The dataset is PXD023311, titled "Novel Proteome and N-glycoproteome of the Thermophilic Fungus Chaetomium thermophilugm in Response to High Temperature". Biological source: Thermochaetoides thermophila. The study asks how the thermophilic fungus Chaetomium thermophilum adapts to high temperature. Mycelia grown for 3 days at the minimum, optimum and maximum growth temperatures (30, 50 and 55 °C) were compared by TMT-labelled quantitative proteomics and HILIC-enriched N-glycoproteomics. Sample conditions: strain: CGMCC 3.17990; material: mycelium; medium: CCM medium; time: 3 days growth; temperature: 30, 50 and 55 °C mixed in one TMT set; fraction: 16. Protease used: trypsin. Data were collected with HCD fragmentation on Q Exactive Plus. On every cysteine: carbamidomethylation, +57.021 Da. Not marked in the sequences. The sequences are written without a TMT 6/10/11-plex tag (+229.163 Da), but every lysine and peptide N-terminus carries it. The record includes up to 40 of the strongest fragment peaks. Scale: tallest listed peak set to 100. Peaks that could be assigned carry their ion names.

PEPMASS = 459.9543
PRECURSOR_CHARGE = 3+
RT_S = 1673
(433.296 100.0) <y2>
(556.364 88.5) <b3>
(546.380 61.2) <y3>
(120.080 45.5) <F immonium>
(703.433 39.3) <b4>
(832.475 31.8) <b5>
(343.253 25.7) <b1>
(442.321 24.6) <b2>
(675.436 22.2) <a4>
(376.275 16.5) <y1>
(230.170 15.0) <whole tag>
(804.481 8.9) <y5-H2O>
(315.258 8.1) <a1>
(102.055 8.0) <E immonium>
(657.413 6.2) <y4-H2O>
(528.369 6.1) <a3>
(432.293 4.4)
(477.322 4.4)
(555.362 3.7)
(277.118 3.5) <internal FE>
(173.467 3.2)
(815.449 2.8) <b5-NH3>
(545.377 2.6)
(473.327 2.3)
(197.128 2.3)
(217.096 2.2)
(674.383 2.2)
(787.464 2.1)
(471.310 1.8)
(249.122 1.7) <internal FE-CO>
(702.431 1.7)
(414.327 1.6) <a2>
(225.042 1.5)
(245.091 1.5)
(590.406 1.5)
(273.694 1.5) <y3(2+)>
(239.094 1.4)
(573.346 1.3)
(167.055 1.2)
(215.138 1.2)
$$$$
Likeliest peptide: IVNFELGK
Reliability: 0.99
Competing matches: -
Mods: only the fixed ones | Calculated mass: 1376.8433 Da | Precursor mass error: -1.6 ppm | Explained intensity: 92% | Bonds covered: 7 of 7 | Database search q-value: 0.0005 | From protein: Acyl-protein thioesterase 1 (CTHT_0012390, G0S154) | Position in protein: 185-192 | Protein's organism: Chaetomium thermophilum | Neutral mass: 1376.841 Da